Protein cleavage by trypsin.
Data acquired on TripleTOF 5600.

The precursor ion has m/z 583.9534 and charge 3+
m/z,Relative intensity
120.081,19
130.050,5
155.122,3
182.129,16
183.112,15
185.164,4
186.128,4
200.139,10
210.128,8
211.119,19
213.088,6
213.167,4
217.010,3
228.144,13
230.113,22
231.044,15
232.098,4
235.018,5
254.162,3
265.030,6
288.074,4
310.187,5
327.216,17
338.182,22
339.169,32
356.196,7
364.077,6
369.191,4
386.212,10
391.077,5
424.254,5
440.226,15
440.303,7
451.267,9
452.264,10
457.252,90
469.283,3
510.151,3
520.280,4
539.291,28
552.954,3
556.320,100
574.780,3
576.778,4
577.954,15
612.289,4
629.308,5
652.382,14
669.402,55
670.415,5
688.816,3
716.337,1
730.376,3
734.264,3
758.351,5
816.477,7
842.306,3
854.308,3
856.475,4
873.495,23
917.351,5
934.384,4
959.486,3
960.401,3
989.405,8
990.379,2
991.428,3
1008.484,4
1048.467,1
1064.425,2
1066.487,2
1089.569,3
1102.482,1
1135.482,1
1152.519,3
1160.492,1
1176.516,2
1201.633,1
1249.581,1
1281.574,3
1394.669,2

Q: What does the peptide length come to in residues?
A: The peptide has 13 residues.

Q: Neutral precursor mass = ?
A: 1748.838 Da, which is the difference m/z − 1.00728 multiplied by 3.

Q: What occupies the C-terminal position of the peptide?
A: Asparagine (N).

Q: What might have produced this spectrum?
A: QVQIC[+305.0682]GFLVARPN (90%)

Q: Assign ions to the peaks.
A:
mz,ion
556.320,y5
457.252,y4
669.402,y6
339.169,b3-NH3
539.291,y5-NH3
873.495,y8
338.182,b3-H2O
230.113,y2
120.081,F immonium
327.216,VAR internal
440.226,y4-NH3
577.954,precursor-H2O 3+
652.382,y6-NH3
228.144,AR internal
200.139,a2
386.212,y3
451.267,b4-H2O
210.128,b2-H2O
356.196,b3
816.477,y7
213.088,y2-NH3
917.351,b6-NH3
856.475,y8-NH3
369.191,y3-NH3
934.384,b6
469.283,b4
254.162,RP internal
1281.574,y9
1176.516,b8-H2O
1064.425,b7-NH3
1394.669,y10

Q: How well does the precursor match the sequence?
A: From the calculated m/z, 583.9519, an error of +2.6 ppm follows.

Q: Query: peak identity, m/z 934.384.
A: The peak at m/z 934.384 belongs to b6, i.e. the first 6 residues (QVQICG), charge 1+.